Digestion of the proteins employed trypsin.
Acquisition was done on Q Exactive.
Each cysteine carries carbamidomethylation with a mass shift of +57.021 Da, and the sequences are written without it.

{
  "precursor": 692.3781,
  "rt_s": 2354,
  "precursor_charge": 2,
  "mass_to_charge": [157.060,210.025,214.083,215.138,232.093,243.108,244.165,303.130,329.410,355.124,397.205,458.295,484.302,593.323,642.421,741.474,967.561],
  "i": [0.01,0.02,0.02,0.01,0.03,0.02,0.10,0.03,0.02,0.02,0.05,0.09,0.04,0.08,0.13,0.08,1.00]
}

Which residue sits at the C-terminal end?
The residue is lysine (K).

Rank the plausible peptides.
SSGANPEVAITIPK
Est. probability: 0.99

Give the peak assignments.
* 244.165 = y2+
* 458.295 = y4+
* 642.421 = y6+
* 741.474 = y7+
* 484.302 = y9++
* 232.093 = b3+
* 303.130 = b4+
* 157.060 = b2-H2O+
* 214.083 = b3-H2O+
* 243.108 = int GAN
* 397.205 = int PEVA

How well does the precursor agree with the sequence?
Using the theoretical m/z of 692.3775, one obtains an error of +0.8 ppm.